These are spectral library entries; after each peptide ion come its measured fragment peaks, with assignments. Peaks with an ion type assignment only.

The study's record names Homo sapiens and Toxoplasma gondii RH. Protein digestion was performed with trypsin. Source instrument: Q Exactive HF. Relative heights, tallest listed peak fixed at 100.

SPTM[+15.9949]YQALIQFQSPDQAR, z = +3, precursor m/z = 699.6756
374.215[14] <y3>
586.296[43] <y5>
637.268[7] <internal PTM[+15.9949]YQ>
673.327[65] <y6>
724.297[14] <b6>
795.335[51] <b7>
801.387[55] <y7>
844.417[10] <b8-64>
880.421[6] <a8>
890.406[22] <b8-18>
908.422[56] <b8>
948.454[100] <y8>
1021.501[16] <b9>
1059.494[25] <y9-17>
1076.511[45] <y9>
Chance of being right: 99%

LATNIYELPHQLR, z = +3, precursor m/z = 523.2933
136.076[3] <imm(Y)>
157.134[3] <a2>
175.120[4] <y1>
216.098[4] <internal TN>
293.113[4] <internal YE>
325.692[7] <y5^2+>
406.199[4] <internal IYE>
416.260[6] <y3>
553.319[6] <y4>
633.343[6] <y5-17>
650.375[90] <y5>
763.457[24] <y6>
892.501[39] <y7>
1037.562[10] <y8-18>
1055.566[100] <y8>
Chance of being right: 99%

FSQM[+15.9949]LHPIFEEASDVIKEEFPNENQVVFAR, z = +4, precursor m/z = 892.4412
393.225[14] <y3>
492.294[36] <y4>
534.257[13] <internal KEEF>
591.364[42] <y5>
688.325[13] <b11^2+>
719.423[28] <y6>
760.346[36] <b6>
824.873[21] <b14^2+>
833.466[42] <y7>
962.504[31] <y8>
970.480[30] <b8>
1059.516[13] <b18^2+>
1076.556[38] <y9>
1117.547[18] <b9>
1124.034[53] <b19^2+>
1156.571[31] <y10-17>
1173.603[100] <y10>
1182.599[25] <b10-64>
1197.566[32] <b20^2+>
1246.594[26] <b10>
1320.671[21] <y11>
1578.755[33] <y13>
Chance of being right: 99%

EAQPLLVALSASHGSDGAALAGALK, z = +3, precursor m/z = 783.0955
211.145[8] <internal PL>
311.136[13] <b3-18>
324.229[13] <internal PLL>
388.256[11] <y4>
459.294[10] <y5>
494.338[9] <internal PLLVA>
521.272[7] <b5-18>
584.314[11] <y13^2+>
706.861[23] <y16^2+>
763.404[21] <y17^2+>
771.475[22] <y9>
779.902[10] <b16-18^2+>
798.923[65] <y18^2+>
848.459[65] <y19^2+>
886.500[11] <y10>
904.997[58] <y20^2+>
961.540[20] <y21^2+>
973.524[17] <y11>
1010.067[100] <y22^2+>
1030.556[88] <y12>
1167.613[61] <y13>
1237.612[17] <y14-17>
1254.647[63] <y14>
1325.679[32] <y15>
1412.713[68] <y16>
1525.790[31] <y17>
1596.826[34] <y18>
Chance of being right: 99%

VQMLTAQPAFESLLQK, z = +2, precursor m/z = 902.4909
211.108[2] <b2-17>
228.135[12] <b2>
359.175[9] <b3>
373.190[2] <internal QML>
445.209[6] <internal PAFE>
501.341[2] <y4>
532.241[5] <internal PAFES>
588.373[10] <y5>
627.316[10] <b6-17>
645.326[10] <internal PAFESL>
717.412[6] <y6>
754.386[3] <b7-18>
864.484[10] <y7>
935.525[4] <y8>
1032.576[100] <y9>
1143.610[24] <y10-17>
1160.623[10] <y10>
1231.670[21] <y11>
1332.721[31] <y12>
1445.793[13] <y13>
1576.839[12] <y14>
Chance of being right: 99%